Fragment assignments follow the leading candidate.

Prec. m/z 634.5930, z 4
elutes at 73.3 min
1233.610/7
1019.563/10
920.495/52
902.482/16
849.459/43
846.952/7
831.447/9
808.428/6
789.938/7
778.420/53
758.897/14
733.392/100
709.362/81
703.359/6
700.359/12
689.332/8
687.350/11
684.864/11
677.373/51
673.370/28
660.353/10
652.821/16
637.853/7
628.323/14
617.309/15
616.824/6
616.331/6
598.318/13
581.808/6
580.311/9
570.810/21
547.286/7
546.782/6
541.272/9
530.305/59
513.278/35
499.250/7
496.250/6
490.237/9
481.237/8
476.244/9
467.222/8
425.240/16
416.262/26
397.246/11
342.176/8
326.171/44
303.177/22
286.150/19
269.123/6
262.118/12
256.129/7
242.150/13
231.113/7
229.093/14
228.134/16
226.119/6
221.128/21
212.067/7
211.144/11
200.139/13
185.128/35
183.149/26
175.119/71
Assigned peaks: y1 at 175.12, y2 at 303.18, y3 at 416.26, y4 at 530.31, y5 at 677.37, y6 at 778.42, y7 at 849.46, y8 at 920.50, y9 at 1019.56, y11(2+) at 628.32, y12(2+) at 684.86, y13(2+) at 733.39, y14(2+) at 789.94, y15(2+) at 846.95, b2 at 185.13, b3 at 242.15, b7 at 616.33, y2-NH3 at 286.15, y4-NH3 at 513.28, y5-NH3 at 660.35, y7-H2O at 831.45, y8-H2O at 902.48, b6-H2O at 499.25, b7-H2O at 598.32, internal LP-CO at 183.15, internal IN-CO at 200.14, internal LP at 211.14, internal IN at 228.13, internal NN at 229.09, internal FN at 262.12, internal INN at 342.18
ID: LAGTSSVINNLPLDVVAATFNLQR with a sodium ion in place of a proton (+21.982 Da); the site is not settled
Confidence: 0.90
Measured neutral mass: 2534.343 Da

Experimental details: Proteins were digested with trypsin. Fragment ions were generated by HCD.